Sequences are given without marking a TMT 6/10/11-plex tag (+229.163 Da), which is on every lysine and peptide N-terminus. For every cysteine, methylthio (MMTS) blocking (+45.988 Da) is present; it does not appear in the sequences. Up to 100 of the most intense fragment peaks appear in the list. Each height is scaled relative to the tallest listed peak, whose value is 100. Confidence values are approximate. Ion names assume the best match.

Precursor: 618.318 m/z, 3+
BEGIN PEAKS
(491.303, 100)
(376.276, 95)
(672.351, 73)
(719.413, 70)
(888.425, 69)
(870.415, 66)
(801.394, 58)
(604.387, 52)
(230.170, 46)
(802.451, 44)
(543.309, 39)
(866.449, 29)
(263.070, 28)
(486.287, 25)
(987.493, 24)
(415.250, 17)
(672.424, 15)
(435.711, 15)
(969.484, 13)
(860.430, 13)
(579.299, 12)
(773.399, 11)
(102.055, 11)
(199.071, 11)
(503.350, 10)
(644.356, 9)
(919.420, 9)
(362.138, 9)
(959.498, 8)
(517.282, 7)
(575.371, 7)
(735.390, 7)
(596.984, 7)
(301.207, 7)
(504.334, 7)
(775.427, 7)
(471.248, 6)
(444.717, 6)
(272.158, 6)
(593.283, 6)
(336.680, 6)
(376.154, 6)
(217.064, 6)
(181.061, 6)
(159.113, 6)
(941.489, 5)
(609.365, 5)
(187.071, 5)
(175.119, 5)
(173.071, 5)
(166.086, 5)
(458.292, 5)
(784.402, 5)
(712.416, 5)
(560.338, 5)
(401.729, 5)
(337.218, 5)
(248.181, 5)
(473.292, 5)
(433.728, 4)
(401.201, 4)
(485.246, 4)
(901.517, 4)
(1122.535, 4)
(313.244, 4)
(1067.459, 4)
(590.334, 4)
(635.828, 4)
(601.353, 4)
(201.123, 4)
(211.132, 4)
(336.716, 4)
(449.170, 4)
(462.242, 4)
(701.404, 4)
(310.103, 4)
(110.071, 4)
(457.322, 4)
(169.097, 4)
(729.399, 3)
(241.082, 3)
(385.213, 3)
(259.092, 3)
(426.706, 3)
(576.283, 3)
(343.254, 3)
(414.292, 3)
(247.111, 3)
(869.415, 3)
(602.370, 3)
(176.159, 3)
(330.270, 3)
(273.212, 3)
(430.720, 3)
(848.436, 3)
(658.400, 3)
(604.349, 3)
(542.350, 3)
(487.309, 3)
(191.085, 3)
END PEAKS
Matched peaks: 102.055 = immonium E, 187.071 = int. GE, 230.170 = cleaved tag, 241.082 = int. EE-18, 247.111 = int. VM[Oxidation], 259.092 = int. EE, 263.070 = int. M[Oxidation]N[Deamidated], 273.212 = a1, 301.207 = b1, 362.138 = int. VM[Oxidation]N[Deamidated], 376.154 = int. M[Oxidation]N[Deamidated]L, 376.276 = y1, 401.729 = y5-64^2, 415.250 = b2, 433.728 = y5^2, 449.170 = int. SVM[Oxidation]N[Deamidated], 458.292 = a3, 473.292 = y2-18, 486.287 = b3, 491.303 = y2, 543.309 = b4, 596.984 = p-64^3, 604.387 = y3, 644.356 = a5, 672.351 = b5, 701.404 = y4-18, 719.413 = y4, 773.399 = a6, 801.394 = b6, 802.451 = y5-64, 848.436 = y5-18, 860.430 = a7, 866.449 = y5, 870.415 = b7-18, 888.425 = b7, 901.517 = y6-64, 959.498 = a8, 969.484 = b8-18, 987.493 = b8
Sequence: ANAGEESVM[Oxidation]N[Deamidated]LDK (confidence 99%)
Formula: C71[13C]8H131N17[15N]2O29S | Calculated monoisotopic mass: 1851.9290 Da | Matched intensity: 76% | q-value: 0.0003 | Source protein: Succinate dehydrogenase [ubiquinone] flavoprotein subunit, mitochondrial (Sdha, Q8K2B3) | Residues: 486-498 | Observed mass: 1851.932 Da | Residues the ladder does not order: none

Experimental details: Organism(s): Mus musculus. Recorded for this sample: strain: C57BL/6J; material: quadriceps muscle; extract: TiO2 phosphopeptide enrichment (acetyl-lysine flow-through); sex: male; mixed groups: young, aged, aged + Corylin, pooled reference. Protease: trypsin. For these measurements the instrument was Orbitrap Fusion Lumos.